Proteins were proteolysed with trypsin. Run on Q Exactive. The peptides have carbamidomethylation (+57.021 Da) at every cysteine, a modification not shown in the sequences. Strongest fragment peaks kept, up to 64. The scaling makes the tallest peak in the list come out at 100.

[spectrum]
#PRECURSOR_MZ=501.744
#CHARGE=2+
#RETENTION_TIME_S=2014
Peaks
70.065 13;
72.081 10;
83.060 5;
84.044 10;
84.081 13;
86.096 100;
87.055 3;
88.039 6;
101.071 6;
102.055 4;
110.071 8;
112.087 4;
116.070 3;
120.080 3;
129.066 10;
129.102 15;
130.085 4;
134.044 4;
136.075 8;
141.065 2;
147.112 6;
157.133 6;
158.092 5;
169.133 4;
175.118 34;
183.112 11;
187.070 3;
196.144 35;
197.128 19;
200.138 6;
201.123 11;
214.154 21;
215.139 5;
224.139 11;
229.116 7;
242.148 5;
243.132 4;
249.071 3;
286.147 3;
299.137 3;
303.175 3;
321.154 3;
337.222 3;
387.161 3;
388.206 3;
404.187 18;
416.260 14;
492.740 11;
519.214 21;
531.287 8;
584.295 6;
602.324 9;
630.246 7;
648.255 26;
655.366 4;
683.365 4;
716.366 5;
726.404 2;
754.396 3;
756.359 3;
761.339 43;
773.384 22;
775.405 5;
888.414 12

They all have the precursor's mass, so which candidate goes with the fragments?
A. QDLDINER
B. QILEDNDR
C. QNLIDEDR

Answer B: QILEDNDR.

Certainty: 99%
Assignments: imm. E-H2O = 84.044; imm. L/I = 86.096; imm. N = 87.055; imm. D = 88.039; a1 = 101.071; imm. E = 102.055; imm. R-NH3 = 112.087; y1-NH3 = 158.092; y1 = 175.118; a2 = 214.154; int LE-CO = 215.139; b2-H2O = 224.139; b2 = 242.148; int LE = 243.132; b3-H2O = 337.222; y3-NH3 = 387.161; y3 = 404.187; prec-H2O++ = 492.740; y4 = 519.214; y5-H2O = 630.246; y5 = 648.255; y6 = 761.339
Probably co-isolated: LDGNADLQR/2 at m/z 501.25, with b2 = 229.116; y2 = 303.175; y3 = 416.260; y4 = 531.287; y5 = 602.324; y6 = 716.366; y7 = 773.384; y8 = 888.414